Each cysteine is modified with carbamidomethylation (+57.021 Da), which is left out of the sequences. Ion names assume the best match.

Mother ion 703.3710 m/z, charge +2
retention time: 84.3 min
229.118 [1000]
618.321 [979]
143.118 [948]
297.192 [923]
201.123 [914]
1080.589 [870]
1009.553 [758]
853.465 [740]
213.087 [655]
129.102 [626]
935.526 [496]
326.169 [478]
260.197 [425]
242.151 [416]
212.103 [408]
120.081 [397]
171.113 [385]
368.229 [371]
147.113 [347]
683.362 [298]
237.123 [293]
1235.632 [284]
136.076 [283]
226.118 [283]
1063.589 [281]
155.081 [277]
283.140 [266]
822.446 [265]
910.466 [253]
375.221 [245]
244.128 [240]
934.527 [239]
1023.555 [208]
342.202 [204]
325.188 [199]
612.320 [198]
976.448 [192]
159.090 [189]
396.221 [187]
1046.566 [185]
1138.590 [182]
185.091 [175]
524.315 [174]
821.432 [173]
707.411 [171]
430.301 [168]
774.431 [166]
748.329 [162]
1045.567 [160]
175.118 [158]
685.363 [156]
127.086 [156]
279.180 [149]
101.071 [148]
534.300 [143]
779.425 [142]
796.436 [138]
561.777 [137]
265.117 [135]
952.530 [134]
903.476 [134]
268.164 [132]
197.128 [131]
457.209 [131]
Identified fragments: 260.197 is y_2 +KL; 375.221 is y_3 +D; 779.425 is y_6 +QYL; 910.466 is y_7 +M; 1023.555 is y_8 +L; 1138.590 is y_9 +D; 1235.632 is y_10 +P; 618.321 is y_10^2; 171.113 is b_2 +GL; 268.164 is b_3 +P; 143.118 is a_2; 326.169 is internal LPD; 457.209 is internal PDLM; 748.329 is internal PDLMQY; 101.071 is Q immonium; 136.076 is Y immonium
Shortlist:
* GLPDLMQYLDKL, secure, 99%
Molecular formula: C64H104N14O19S | Error: -3.4 ppm | Share of listed intensity explained: 26% | Source protein: Tr-type G domain-containing protein (PSYICH_LOCUS7220, A0A9P0CXX5) | Taxon: Psylliodes chrysocephalus | Termini: one end was not made by the enzyme | Order not fixed by the main ion series: G1-L2, Q7-L9, K11-L12

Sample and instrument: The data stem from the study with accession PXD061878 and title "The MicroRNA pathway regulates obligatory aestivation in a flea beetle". The sample derives from Psylliodes chrysocephalus. Conditions of this sample: material: whole body, adult females (pool of 4). The digesting enzyme was trypsin. Fragmentation was carried out by HCD, with Q Exactive as the instrument.